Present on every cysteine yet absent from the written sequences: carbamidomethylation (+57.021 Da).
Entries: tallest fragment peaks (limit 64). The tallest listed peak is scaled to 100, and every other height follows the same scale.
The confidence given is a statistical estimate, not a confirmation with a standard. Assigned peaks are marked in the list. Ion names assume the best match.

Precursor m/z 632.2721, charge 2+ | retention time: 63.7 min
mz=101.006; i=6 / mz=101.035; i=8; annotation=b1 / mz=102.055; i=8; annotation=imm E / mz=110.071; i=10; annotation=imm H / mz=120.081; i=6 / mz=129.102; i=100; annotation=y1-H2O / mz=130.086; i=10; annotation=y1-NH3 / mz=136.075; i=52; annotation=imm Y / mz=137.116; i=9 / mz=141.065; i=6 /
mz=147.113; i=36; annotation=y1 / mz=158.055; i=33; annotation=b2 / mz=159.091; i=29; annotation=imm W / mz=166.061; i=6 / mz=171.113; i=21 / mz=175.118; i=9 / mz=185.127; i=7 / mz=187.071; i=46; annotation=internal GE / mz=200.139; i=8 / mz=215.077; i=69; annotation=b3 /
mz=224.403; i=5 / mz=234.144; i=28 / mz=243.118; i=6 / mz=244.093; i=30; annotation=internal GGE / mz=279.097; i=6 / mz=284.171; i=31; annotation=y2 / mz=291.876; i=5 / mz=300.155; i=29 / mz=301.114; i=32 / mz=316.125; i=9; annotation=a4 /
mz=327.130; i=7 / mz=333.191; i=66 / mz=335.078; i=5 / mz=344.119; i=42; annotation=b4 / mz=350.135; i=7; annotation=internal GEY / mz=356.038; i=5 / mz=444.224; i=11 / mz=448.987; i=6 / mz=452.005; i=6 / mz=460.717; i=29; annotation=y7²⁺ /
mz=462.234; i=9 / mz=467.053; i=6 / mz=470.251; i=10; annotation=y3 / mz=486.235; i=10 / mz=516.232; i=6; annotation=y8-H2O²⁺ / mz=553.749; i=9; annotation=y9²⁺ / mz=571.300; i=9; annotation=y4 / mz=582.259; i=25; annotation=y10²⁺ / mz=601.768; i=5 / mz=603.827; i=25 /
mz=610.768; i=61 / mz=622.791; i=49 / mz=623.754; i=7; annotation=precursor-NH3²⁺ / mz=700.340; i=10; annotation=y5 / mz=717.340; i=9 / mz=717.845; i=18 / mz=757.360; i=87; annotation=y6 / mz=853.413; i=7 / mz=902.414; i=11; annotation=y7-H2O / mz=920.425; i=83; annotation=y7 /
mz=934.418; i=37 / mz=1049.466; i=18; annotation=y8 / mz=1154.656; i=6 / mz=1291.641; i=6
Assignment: (+43.01)-GGGEYGETWHK [99%]
PTMs: carbamylation on the N-terminus | Formula: C55H74N16O19 | Taxon: Homo sapiens | Measured neutral mass: 1262.530 Da | Residues the ladder does not order: none

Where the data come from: The biological material was derived from Homo sapiens. Enzyme: trypsin. Fragmentation was carried out by HCD.